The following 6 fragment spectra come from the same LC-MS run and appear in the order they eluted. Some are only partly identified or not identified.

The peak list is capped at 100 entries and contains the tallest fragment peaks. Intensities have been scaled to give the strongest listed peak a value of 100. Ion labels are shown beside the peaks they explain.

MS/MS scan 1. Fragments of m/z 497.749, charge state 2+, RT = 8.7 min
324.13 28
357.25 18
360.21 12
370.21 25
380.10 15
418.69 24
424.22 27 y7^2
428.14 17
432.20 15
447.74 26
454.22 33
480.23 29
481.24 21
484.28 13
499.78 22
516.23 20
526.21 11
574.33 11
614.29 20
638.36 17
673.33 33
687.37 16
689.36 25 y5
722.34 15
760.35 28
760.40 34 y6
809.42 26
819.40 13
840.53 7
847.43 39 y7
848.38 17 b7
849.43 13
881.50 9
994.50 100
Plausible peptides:
#1 FSAQEREK (confidence 75%)

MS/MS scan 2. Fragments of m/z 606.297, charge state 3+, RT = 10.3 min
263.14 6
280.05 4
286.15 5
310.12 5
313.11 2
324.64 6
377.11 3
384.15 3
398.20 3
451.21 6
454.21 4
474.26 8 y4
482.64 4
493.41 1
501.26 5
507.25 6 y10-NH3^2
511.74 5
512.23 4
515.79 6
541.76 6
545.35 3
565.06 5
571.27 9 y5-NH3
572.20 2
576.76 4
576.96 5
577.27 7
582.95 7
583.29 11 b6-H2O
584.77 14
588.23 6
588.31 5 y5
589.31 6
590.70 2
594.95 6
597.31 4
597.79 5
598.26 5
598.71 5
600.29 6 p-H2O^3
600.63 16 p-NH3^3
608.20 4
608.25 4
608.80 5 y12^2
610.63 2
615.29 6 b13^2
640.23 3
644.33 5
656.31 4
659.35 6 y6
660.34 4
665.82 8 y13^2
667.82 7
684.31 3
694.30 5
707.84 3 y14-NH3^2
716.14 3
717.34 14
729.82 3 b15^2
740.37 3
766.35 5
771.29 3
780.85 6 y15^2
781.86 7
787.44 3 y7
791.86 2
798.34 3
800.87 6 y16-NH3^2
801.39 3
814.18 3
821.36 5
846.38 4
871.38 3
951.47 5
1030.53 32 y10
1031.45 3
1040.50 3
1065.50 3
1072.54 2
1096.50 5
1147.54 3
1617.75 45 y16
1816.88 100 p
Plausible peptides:
#1 AKGETNADAGDKANDAIR (confidence 99%)
Modified residues: none
Molecular formula: C72H121N25O30
Calculated mass: 1815.8711 Da

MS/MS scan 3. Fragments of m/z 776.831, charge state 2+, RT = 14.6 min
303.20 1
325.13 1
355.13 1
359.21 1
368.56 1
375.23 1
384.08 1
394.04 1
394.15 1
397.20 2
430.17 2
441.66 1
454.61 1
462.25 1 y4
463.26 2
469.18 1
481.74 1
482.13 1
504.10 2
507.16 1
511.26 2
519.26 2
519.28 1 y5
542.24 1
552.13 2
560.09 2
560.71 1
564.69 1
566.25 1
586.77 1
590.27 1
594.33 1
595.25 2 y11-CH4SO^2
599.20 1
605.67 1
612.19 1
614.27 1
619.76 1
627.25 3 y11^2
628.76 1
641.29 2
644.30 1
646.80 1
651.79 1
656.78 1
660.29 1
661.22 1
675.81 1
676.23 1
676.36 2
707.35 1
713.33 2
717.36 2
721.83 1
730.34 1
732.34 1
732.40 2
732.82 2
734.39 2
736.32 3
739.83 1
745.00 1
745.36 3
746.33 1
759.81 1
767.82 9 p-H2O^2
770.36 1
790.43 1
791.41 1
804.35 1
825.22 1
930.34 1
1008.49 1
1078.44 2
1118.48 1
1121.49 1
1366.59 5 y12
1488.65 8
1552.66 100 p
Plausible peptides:
#1 GEIHTM(+15.99)SM(+15.99)DGGVMR (confidence 90%)
Modified residues: oxidation on M6 and oxidation on M8
Molecular formula: C60H101N19O23S3
Calculated mass: 1551.6480 Da

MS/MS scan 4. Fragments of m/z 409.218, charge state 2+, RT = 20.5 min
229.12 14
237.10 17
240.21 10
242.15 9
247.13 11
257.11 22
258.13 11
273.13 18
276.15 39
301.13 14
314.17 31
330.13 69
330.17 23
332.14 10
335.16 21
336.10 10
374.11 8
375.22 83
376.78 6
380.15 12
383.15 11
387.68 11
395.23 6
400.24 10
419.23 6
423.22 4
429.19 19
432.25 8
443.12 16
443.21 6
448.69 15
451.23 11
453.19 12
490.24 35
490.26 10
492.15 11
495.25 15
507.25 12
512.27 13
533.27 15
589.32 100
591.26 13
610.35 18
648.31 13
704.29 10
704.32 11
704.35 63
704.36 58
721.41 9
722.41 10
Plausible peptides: not identified

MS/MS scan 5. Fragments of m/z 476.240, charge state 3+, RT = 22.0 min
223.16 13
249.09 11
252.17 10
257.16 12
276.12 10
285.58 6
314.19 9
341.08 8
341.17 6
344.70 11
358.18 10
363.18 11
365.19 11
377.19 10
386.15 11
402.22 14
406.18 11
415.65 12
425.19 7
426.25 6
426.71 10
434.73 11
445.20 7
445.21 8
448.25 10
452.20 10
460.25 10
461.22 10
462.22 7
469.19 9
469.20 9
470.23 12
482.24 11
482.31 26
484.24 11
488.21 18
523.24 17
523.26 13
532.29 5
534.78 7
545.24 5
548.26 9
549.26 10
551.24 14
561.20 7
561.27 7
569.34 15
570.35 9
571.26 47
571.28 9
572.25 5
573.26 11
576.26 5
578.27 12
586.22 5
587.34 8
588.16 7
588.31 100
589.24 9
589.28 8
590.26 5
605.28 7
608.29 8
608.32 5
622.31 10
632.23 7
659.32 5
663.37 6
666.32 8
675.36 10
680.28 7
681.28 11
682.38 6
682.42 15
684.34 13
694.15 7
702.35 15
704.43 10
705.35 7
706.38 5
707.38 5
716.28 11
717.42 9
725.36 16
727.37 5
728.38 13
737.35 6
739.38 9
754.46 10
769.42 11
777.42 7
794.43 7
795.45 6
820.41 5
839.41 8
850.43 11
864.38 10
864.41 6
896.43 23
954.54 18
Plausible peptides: no reliable match

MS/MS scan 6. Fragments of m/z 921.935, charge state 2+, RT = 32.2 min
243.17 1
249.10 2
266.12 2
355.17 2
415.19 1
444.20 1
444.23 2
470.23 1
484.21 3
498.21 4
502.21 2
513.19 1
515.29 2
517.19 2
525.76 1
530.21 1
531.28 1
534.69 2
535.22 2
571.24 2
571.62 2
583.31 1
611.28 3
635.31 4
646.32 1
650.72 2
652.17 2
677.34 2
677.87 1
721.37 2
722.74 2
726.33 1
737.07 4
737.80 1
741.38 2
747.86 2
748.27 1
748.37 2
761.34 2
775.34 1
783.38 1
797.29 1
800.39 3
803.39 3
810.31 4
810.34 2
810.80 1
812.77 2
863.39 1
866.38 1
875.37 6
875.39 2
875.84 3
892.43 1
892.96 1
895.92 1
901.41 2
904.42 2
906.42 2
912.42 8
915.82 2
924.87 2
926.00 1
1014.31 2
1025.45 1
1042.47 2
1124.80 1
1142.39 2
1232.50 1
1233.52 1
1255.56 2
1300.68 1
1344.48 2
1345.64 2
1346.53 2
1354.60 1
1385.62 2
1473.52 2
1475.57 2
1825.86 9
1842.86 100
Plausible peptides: unassigned

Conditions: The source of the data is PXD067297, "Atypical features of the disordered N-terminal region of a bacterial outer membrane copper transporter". The sample material stems from Caulobacter vibrioides NA1000. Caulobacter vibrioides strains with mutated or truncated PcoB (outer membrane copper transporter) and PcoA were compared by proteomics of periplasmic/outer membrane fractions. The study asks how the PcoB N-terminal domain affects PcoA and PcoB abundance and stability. Sample details: strain: NA1000; medium: PYE. Protease used: trypsin. Instrument of acquisition: timsTOF Pro.